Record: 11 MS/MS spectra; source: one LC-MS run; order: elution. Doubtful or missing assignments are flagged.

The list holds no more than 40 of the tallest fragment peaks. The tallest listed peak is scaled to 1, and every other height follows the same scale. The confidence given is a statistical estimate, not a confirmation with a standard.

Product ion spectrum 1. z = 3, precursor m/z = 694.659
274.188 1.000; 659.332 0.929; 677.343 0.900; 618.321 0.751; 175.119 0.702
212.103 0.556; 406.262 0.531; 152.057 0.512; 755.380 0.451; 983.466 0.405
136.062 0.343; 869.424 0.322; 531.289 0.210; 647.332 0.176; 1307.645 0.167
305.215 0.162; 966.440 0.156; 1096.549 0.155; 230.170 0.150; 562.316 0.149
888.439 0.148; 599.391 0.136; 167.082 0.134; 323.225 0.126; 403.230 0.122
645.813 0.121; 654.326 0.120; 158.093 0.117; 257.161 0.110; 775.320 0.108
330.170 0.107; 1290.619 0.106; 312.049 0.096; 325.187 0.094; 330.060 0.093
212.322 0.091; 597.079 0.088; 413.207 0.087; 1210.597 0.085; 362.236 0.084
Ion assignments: 158.093 is y1-NH3, 175.119 is y1, 212.103 is internal-PN, 257.161 is y2-NH3, 274.188 is y2, 305.215 is cleaved tag, 325.187 is internal-PNL, 403.230 is y3, 406.262 is b1, 531.289 is y4, 562.316 is b3-H3PO4, 618.321 is y5, 645.813 is y11-NH3(2+), 654.326 is y11(2+), 677.343 is b4-H3PO4, 755.380 is y6, 775.320 is b4, 869.424 is y7, 888.439 is b6-H3PO4, 966.440 is y8-NH3, 983.466 is y8, 1096.549 is y9, 1210.597 is y10, 1290.619 is y11-NH3, 1307.645 is y11
ID: [+304.2071]-TSS[+79.9663]DPNLNNHSQEVR (tentative, 50%); or [+304.2071]-TS[+79.9663]SDPNLNNHSQEVR (tentative, 50%)
Too few site-determining ions to place the modification firmly.

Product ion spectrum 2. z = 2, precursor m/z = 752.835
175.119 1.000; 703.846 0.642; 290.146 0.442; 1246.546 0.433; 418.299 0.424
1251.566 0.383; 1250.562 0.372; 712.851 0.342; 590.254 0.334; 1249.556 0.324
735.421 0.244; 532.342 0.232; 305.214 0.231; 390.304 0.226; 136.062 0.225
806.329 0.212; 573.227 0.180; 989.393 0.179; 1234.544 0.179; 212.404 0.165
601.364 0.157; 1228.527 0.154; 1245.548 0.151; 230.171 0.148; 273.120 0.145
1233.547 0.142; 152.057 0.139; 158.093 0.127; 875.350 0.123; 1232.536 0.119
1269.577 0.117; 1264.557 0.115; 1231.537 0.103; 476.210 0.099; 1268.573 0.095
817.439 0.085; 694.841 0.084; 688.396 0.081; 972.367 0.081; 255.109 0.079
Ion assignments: 158.093 is y1-NH3, 175.119 is y1, 273.120 is y2-NH3, 290.146 is y2, 305.214 is cleaved tag, 390.304 is a1, 418.299 is b1, 476.210 is y4, 532.342 is b2, 573.227 is y5-NH3, 590.254 is y5, 601.364 is b3-H3PO4, 688.396 is b4-H3PO4, 703.846 is parent-H3PO4(2+), 806.329 is y7, 817.439 is b5-H3PO4, 875.350 is y8-H3PO4, 989.393 is y9-H3PO4
ID: [+304.2071]-LNS[+79.9663]SENGEDR (firm, 98%)
Monoisotopic mass: 1503.6527 Da

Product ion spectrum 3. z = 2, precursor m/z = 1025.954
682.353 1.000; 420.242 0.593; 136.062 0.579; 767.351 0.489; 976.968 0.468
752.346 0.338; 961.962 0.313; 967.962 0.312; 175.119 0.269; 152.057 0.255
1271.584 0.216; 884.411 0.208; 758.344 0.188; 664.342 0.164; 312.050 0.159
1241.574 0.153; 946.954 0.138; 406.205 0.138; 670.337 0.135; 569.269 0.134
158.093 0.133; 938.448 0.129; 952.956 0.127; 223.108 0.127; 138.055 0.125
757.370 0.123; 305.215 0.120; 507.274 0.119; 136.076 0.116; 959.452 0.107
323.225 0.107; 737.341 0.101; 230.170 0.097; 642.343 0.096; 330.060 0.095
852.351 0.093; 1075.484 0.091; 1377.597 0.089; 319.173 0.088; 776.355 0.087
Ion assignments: 136.076 is Imm-Y, 158.093 is y1-NH3, 175.119 is y1, 305.215 is cleaved tag, 319.173 is y3, 406.205 is y4, 420.242 is b1, 507.274 is b2, 569.269 is y5, 642.343 is a3, 664.342 is y6-H2O, 670.337 is b3, 682.353 is y6, 757.370 is b4, 767.351 is y14-H3PO4(2+), 884.411 is y8, 976.968 is parent-H3PO4(2+), 1271.584 is b9-H3PO4
ID: [+304.2071]-DSYSS[+79.9663]SRSDLYSSGR (tentative, 45%); or [+304.2071]-DSYSSS[+79.9663]RSDLYSSGR (tentative, 45%)
Too few site-determining ions to place the modification firmly.

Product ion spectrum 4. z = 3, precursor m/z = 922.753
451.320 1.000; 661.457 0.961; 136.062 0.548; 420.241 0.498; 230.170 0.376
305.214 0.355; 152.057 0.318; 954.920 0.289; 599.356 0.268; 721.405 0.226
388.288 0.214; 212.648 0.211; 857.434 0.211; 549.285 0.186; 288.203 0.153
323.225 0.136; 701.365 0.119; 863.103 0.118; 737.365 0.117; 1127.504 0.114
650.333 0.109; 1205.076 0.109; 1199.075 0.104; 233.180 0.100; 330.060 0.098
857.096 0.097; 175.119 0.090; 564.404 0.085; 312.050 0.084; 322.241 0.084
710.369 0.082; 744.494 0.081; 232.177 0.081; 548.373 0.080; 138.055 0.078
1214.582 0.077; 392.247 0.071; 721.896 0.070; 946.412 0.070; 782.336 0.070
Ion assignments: 305.214 is cleaved tag, 392.247 is a1, 420.241 is b1, 451.320 is y1, 549.285 is b2, 564.404 is y2, 650.333 is b3, 661.457 is y3, 737.365 is b4, 744.494 is y4-H3PO4, 1127.504 is b8
ID: [+304.2071]-DETSSSSEANS[+79.9663]RC[+58.0055]QT[+79.9663]PIK[+304.2071] (speculative, 35%); or [+304.2071]-DETSS[+79.9663]SSEANSRC[+58.0055]QT[+79.9663]PIK[+304.2071] (speculative, 25%); or [+304.2071]-DETSSS[+79.9663]SEANSRC[+58.0055]QT[+79.9663]PIK[+304.2071] (speculative, 10%); or [+304.2071]-DETSSSS[+79.9663]EANSRC[+58.0055]QT[+79.9663]PIK[+304.2071] (speculative, 5%); or another sequence or form (speculative, 25%)
Too few site-determining ions to place the modification firmly.

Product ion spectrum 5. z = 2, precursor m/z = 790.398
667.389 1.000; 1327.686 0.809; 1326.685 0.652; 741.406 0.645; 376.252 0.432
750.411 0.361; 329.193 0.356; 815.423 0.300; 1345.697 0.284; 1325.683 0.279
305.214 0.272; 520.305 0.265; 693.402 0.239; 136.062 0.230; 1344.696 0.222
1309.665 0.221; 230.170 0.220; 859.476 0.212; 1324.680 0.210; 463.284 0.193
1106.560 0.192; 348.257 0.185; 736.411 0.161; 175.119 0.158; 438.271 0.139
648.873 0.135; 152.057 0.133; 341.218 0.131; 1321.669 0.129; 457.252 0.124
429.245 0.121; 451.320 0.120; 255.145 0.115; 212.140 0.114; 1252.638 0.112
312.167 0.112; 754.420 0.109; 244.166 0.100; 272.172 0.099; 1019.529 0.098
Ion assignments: 175.119 is y1, 255.145 is y2-NH3, 272.172 is y2, 305.214 is cleaved tag, 312.167 is y3-NH3, 329.193 is y3, 348.257 is a1, 376.252 is b1, 457.252 is y4, 463.284 is b2, 520.305 is b3, 667.389 is y6, 736.411 is y7-H3PO4, 741.406 is parent-H3PO4(2+), 815.423 is b6-H3PO4, 1019.529 is y10-H3PO4, 1106.560 is y11-H3PO4
ID: [+304.2071]-ASGPES[+79.9663]PLQGPR (firm, 99%)
Monoisotopic mass: 1578.7728 Da

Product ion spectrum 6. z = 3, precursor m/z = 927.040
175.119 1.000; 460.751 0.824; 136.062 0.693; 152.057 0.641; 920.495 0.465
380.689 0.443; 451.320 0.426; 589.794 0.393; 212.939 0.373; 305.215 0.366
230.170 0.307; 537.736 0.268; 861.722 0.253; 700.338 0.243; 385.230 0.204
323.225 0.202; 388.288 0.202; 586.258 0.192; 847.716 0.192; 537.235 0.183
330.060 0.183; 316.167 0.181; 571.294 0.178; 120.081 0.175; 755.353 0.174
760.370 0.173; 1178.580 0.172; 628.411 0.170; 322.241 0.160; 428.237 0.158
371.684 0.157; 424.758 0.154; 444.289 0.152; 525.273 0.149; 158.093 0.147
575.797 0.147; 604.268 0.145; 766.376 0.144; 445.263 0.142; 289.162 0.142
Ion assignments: 120.081 is Imm-F, 158.093 is y1-NH3, 175.119 is y1, 305.215 is cleaved tag, 316.167 is y6(2+), 323.225 is b3(2+), 371.684 is y7-H2O(2+), 380.689 is y7(2+), 428.237 is y4-NH3, 445.263 is y4, 537.235 is y10-H3PO4(2+), 628.411 is b3-NH3, 760.370 is y7
ID: [+304.2071]-RIAC[+58.0055]DEEFS[+79.9663]DS[+79.9663]EDEGEGGRR (good, 90%)

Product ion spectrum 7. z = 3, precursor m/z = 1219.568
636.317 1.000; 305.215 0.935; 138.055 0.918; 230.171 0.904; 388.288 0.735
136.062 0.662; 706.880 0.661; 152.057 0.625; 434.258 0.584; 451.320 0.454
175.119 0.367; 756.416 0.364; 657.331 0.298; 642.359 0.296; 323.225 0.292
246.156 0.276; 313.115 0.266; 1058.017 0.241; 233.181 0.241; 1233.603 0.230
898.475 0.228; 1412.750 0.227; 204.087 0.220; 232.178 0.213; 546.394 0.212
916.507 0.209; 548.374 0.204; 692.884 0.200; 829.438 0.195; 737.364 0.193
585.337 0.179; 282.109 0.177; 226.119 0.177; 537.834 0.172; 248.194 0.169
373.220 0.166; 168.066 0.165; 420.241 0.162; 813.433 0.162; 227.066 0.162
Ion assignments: 305.215 is cleaved tag, 434.258 is b1, 585.337 is b5(2+), 636.317 is b3, 642.359 is b6(2+), 706.880 is b7(2+), 737.364 is b4, 756.416 is b8(2+), 813.433 is b9(2+), 1058.017 is b14(2+), 1412.750 is b7
ID: [+304.2071]-ESDTK[+304.2071]NEVNGTSEDIK[+304.2071]S[+79.9663]EGDTQS[+79.9663]N (speculative, 35%); or [+304.2071]-ESDTK[+304.2071]NEVNGTSEDIK[+304.2071]SEGDT[+79.9663]QS[+79.9663]N (speculative, 30%); or [+304.2071]-ESDTK[+304.2071]NEVNGTSEDIK[+304.2071]S[+79.9663]EGDT[+79.9663]QSN (speculative, 15%); or [+304.2071]-ESDTK[+304.2071]NEVNGTS[+79.9663]EDIK[+304.2071]SEGDTQS[+79.9663]N (speculative, 5%); or another sequence or form (speculative, 15%)
Too few site-determining ions to place the modification firmly.

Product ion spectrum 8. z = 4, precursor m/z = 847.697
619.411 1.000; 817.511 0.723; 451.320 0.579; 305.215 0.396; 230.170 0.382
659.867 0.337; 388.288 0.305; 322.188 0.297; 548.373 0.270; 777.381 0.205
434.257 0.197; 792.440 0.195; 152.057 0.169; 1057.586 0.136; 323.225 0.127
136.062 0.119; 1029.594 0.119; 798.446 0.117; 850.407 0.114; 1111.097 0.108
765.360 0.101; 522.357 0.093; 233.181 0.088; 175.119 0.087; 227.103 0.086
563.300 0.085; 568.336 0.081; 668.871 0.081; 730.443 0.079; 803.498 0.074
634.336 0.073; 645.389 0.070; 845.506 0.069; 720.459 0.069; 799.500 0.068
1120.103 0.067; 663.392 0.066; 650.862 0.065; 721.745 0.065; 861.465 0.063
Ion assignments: 305.215 is cleaved tag, 434.257 is b1, 451.320 is y1, 522.357 is y2, 563.300 is b2, 568.336 is b5-H3PO4(2+), 619.411 is y3, 634.336 is b3, 645.389 is internal-K[+304.2071]PD, 668.871 is b7-H3PO4(2+), 720.459 is y4, 799.500 is y5-H2O, 817.511 is y5, 1029.594 is y7
ID: [+304.2071]-EEAK[+304.2071]S[+79.9663]NSPVS[+79.9663]EK[+304.2071]PDPTPAK[+304.2071] (tentative, 45%); or [+304.2071]-EEAK[+304.2071]SNS[+79.9663]PVS[+79.9663]EK[+304.2071]PDPTPAK[+304.2071] (speculative, 30%); or [+304.2071]-EEAK[+304.2071]S[+79.9663]NS[+79.9663]PVSEK[+304.2071]PDPTPAK[+304.2071] (speculative, 25%)
Too few site-determining ions to place the modification firmly.

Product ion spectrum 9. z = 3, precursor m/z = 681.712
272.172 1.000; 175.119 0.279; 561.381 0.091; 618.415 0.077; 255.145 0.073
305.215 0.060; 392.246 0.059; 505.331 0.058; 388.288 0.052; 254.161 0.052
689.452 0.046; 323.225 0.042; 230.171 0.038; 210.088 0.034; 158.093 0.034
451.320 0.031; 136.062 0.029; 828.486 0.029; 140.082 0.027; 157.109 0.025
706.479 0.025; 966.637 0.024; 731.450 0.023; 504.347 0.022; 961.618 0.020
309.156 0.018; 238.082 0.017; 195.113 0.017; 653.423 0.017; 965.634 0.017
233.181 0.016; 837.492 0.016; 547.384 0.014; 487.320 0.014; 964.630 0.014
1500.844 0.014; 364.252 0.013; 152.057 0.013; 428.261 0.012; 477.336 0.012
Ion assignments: 157.109 is y1-H2O, 158.093 is y1-NH3, 175.119 is y1, 254.161 is y2-H2O, 255.145 is y2-NH3, 272.172 is y2, 305.215 is cleaved tag, 364.252 is a1, 392.246 is b1, 477.336 is a2, 487.320 is b2-H2O, 504.347 is internal-AK[+304.2071], 505.331 is b2, 561.381 is b5(2+), 618.415 is b3, 653.423 is b7(2+), 689.452 is b4, 731.450 is b9-H3PO4(2+), 837.492 is b11-H3PO4(2+)
ID: [+304.2071]-SILAK[+304.2071]PSSS[+79.9663]PDPR (fair, 75%); or [+304.2071]-SILAK[+304.2071]PSS[+79.9663]SPDPR (speculative, 20%)
Too few site-determining ions to place the modification firmly.

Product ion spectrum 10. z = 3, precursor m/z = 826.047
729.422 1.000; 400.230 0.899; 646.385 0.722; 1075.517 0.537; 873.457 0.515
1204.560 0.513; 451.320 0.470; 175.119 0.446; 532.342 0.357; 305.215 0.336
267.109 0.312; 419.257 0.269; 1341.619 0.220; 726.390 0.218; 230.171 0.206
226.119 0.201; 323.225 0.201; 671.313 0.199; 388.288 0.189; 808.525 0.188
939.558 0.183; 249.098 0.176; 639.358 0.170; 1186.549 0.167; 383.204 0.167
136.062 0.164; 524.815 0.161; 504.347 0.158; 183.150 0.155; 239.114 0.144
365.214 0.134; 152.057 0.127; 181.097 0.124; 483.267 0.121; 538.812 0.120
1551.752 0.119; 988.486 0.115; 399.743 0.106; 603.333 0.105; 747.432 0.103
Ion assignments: 175.119 is y1, 226.119 is internal-PQ, 239.114 is internal-HE-CO, 249.098 is internal-HE-H2O, 267.109 is internal-HE, 305.215 is cleaved tag, 383.204 is y3-NH3, 400.230 is y3, 419.257 is b2, 483.267 is y4-H3PO4, 504.347 is a3, 532.342 is b3, 538.812 is b8-H3PO4(2+), 603.333 is b9-H3PO4(2+), 639.358 is y6-H3PO4, 646.385 is b4, 671.313 is y12-H3PO4(2+), 726.390 is y7-H3PO4, 729.422 is b5-H3PO4, 873.457 is y8-H3PO4, 939.558 is b7-H3PO4, 988.486 is y9-H3PO4, 1075.517 is y10-H3PO4, 1204.560 is y11-H3PO4, 1341.619 is y12-H3PO4, 1551.752 is y14-H3PO4
ID: [+304.2071]-GGLNT[+79.9663]PLHESDFSGVT[+79.9663]PQR (firm, 99%)
Monoisotopic mass: 2475.1157 Da

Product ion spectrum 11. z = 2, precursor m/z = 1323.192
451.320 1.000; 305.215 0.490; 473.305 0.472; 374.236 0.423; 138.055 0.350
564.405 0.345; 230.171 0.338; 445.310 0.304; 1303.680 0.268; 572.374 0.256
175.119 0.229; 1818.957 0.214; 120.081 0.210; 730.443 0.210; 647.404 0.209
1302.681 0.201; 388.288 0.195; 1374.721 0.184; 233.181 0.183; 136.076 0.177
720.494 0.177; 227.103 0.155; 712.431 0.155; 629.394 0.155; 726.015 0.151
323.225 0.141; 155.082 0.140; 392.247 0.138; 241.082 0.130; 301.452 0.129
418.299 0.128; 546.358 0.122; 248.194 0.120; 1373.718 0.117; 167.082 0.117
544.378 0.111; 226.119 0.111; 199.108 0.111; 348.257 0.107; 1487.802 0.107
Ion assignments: 136.076 is Imm-Y, 175.119 is y1, 305.215 is cleaved tag, 473.305 is b2-H3PO4, 572.374 is b3-H3PO4, 629.394 is b4-H3PO4, 730.443 is b5-H3PO4, 1302.681 is y11, 1303.680 is y11 M+1, 1373.718 is y12, 1374.721 is y12 M+1
ID: [+304.2071]-S[+79.9663]VVGTPAYLAPEVLLNQGYNR (good, 90%)
Monoisotopic mass: 2644.3587 Da

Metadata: The biological source of the sample is Mus musculus. Recorded for this sample: run type: fraction series; material: leukemia cells from xenograft; health: CRLF2-rearranged Ph-like B-cell acute lymphoblastic leukemia; treatment: ruxolitinib in vivo; extract: TiO2 phosphopeptide enrichment; mixed channels: ruxolitinib 0, 3, 7, 28, 56 days in two xenograft models; fraction: 9. Proteins were digested with trypsin. The measurements used Q Exactive HF as the mass spectrometer and HCD for fragmentation.